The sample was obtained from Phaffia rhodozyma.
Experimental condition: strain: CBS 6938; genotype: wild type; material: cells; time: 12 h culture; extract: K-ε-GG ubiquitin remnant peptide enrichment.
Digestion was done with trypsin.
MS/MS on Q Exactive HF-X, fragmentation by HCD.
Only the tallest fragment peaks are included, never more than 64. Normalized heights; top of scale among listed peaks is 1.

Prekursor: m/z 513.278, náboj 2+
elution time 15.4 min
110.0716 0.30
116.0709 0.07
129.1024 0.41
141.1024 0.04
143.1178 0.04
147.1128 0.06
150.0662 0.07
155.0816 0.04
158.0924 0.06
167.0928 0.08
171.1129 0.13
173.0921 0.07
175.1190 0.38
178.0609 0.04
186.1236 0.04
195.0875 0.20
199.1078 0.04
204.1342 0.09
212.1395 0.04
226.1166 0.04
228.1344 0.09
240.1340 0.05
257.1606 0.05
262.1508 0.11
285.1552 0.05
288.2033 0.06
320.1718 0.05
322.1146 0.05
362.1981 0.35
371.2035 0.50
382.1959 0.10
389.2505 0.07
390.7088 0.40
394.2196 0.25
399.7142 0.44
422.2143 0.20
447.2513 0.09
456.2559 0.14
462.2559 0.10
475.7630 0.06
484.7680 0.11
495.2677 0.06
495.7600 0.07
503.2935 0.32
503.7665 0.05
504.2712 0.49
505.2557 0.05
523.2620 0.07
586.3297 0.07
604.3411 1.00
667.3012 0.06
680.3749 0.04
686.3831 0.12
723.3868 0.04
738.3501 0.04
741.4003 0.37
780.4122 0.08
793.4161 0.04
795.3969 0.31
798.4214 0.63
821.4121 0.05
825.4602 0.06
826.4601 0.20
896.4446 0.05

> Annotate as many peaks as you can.
immonium H = 110.07, internal GL-CO = 143.12, y1-NH3 = 158.09, internal GH-CO = 167.09, internal GL = 171.11, y1 = 175.12, internal GH = 195.09, b3 = 228.13, a4 = 257.16, b4 = 285.16, y2 = 288.20, y6-H2O++ = 362.20, y6++ = 371.20, y3 = 389.25, y7-H2O++ = 390.71, a5 = 394.22, y7++ = 399.71, b5 = 422.21, y8-H2O++ = 447.25, y8++ = 456.26, y9-H2O++ = 475.76, y9++ = 484.77, a6 = 495.27, y4 = 503.29, precursor-H2O++ = 504.27, b6-H2O = 505.26, b6 = 523.26, y5-H2O = 586.33, y5 = 604.34, y6-H2O = 723.39, b8 = 738.35, y6 = 741.40, y7-H2O = 780.41, y7 = 798.42

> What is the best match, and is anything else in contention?
GGLGHTNTLR
ID confidence: confident
Runners-up: none